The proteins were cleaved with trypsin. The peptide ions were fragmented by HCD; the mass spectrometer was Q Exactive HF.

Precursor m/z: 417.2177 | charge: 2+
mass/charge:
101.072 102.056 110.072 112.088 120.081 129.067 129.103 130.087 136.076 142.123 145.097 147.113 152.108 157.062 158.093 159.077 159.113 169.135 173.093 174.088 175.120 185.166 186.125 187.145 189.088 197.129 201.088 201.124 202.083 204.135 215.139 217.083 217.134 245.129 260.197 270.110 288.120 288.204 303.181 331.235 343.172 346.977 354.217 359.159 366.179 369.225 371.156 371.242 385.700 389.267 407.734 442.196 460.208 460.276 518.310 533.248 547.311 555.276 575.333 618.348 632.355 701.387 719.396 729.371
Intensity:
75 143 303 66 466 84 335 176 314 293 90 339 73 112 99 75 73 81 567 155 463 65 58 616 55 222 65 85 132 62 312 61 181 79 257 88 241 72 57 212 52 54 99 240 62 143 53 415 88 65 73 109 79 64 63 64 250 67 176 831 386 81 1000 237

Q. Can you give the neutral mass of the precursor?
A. It comes to 832.421 Da, via (m/z − 1.00728) × 2.

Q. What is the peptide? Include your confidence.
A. NSGGFPVR (secure, 99%)

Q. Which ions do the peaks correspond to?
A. 112.09 R-17 immonium | 120.08 F immonium | 158.09 y1-17 | 174.09 a2 | 175.12 y1 | 202.08 b2 | 354.22 y3-17 | 371.24 y3 | 518.31 y4 | 575.33 y5 | 632.36 y6

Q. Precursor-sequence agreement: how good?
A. Error in ppm: +2.0 (calculated m/z 417.2169).

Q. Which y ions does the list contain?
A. y1, y3, y4, y5 and y6.

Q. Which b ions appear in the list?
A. b2.

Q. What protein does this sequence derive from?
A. Elongator complex protein 1 (ELP1, O95163), residues 595 to 602.